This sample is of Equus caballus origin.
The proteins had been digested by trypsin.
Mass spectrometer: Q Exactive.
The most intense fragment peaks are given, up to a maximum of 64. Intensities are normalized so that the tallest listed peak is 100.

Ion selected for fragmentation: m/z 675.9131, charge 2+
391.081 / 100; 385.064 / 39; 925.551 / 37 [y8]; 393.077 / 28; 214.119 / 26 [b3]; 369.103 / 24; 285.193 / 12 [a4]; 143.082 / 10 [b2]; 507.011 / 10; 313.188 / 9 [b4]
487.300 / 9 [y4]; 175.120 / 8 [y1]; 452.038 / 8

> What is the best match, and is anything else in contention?
AAAVLPILDLAQR, high, 99%

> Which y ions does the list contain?
y1, y4 and y8.

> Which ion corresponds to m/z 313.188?
mz=313.188; ion=b4; description=the first 4 residues (AAAV), charge 1+